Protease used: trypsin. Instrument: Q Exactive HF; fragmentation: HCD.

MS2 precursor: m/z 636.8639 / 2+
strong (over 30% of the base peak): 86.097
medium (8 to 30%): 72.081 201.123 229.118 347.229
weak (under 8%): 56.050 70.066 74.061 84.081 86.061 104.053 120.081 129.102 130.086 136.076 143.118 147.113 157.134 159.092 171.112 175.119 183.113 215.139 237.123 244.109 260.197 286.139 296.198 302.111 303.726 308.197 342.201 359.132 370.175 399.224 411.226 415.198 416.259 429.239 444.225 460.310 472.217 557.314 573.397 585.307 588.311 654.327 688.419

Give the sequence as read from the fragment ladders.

Given a precursor m/z of 636.8639 and a charge of 2+, the neutral mass equals 1271.713 Da.

y series from the C-terminal end, starting value H2O + H+ (19.018):
y1 147.113: +128.095 = K
y2 260.197: +113.084 = L/I
y3 347.229: +87.032 = S
y4 460.310: +113.081 = L/I
y5 573.397: +113.087 = L/I
y6 688.419: +115.022 = D
Intact peptide (MH+) less the final y ion: 584.30 = unidentified residues

b ions: N-terminus first, starting mass one proton (1.007):
b2 229.118: +228.111 = a gap that may be D + L/I, or E + V, or M + P (this step gives no order)
b3 342.201: +113.083 = L/I
b4 399.224: +57.023 = G
b5 585.307: +186.083 = W

These steps get as far as {228.111}LGWDLLSLK, leaving the gaps open. Each L may be isoleucine.

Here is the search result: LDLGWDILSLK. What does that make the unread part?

Gap 228.111 -> LD (228.111)
Peptide mass: 1271.713 Da (calculated).

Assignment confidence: almost certain, 99%
Matched peaks: 147.113: y1 | 260.197: y2 | 347.229: y3 | 460.310: y4 | 573.397: y5 | 688.419: y6 | 229.118: b2 | 342.201: b3 | 399.224: b4 | 585.307: b5 | 129.102: y1-H2O | 130.086: y1-NH3 | 429.239: y7-NH3^2 | 201.123: a2 | 143.118: internal-LG-CO | 171.112: internal-LG | 244.109: internal-GW | 286.139: internal-DLG | 302.111: internal-WD | 359.132: internal-GWD | 415.198: internal-WDI | 472.217: internal-DLGW | 84.081: imm(K-NH3) | 86.097: imm(L/I) | 159.092: imm(W)